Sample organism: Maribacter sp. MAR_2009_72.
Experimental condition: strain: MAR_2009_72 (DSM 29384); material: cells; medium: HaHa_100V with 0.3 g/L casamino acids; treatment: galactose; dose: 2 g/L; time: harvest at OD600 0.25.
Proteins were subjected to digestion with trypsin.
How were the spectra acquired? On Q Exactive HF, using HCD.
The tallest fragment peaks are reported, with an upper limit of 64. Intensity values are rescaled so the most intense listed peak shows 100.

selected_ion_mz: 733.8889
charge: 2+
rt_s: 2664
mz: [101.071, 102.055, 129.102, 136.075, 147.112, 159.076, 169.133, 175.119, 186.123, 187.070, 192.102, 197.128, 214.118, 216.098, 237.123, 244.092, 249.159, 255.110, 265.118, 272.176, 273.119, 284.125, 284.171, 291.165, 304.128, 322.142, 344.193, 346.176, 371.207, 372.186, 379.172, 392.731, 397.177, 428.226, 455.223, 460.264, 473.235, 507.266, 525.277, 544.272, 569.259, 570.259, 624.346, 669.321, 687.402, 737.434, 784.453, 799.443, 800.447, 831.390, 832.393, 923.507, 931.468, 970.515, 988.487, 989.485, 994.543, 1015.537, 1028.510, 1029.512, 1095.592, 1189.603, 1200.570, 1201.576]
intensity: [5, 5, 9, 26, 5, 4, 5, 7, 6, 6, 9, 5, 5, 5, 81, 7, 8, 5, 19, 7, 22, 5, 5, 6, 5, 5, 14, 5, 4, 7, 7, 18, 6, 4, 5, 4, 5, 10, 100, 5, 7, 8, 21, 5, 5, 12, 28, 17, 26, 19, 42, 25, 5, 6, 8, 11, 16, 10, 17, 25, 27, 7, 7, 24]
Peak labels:
mz,ion
147.112,y1 +K
284.171,y2 +H
371.207,y3 +S
428.226,y4 +G
525.277,y5 +P
624.346,y6 +V
737.434,y7 +L
923.507,y8 +W
994.543,y9 +A
1095.592,y10 +T
159.076,b2 +AS
273.119,b3 +N
372.186,b4 +V
473.235,b5 +T
544.272,b6 +A
129.102,y1-H2O
507.266,y5-H2O
255.110,b3-H2O
455.223,b5-H2O
344.193,a4
379.172,int. PGSH
Match: ASNVTAWLVPGSHK, near certain, 99%
Precursor mass error: -3.1 ppm | Intensity explained: 37% | Cleavages seen: 12 of 13 | Order not shown by the fragments: A1-S2
Likely co-fragmented peptide: TYGDPVYVYDSGK [z=2] - b2 265.118, y3 291.165, b3 322.142, y5 569.259, y7 831.390